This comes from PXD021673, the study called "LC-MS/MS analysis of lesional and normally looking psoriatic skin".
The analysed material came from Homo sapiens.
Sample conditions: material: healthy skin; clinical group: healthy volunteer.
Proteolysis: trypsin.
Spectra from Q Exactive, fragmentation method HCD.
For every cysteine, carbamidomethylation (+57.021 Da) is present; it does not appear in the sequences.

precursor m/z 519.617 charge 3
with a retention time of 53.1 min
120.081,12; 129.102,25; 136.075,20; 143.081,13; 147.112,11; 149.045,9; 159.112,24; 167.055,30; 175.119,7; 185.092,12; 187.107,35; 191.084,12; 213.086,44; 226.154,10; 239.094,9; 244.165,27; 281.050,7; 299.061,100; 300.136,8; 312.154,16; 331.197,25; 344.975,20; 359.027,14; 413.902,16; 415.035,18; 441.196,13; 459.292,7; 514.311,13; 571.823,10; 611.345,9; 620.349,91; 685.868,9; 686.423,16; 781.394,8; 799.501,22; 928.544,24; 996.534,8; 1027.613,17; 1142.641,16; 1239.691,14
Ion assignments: 147.112 = y1 +K; 244.165 = y2 +P; 331.197 = y3 +S; 459.292 = y4 +K; 686.423 = y6 +NL; 799.501 = y7 +L; 928.544 = y8 +E; 1027.613 = y9 +V; 514.311 = y9 2+; 1142.641 = y10 +D; 571.823 = y10 2+; 1239.691 = y11 +P; 620.349 = y11 2+; 413.902 = y11 3+; 685.868 = y12 2+ +M; 187.107 = b2 +VS; 129.102 = y1-H2O; 226.154 = y2-H2O; 611.345 = y11-H2O 2+; 300.136 = b3-H2O; 159.112 = a2; 185.092 = internal-SP; 213.086 = internal-PD; 312.154 = internal-PDV; 441.196 = internal-PDVE
Likeliest peptide: VSMPDVELNLKSPK
Confidence in the match: 0.99
Modified residues: none; Formula: C68H117N17O22S; Bond coverage: 11 of 13; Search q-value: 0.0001; Precursor neutral mass: 1555.829 Da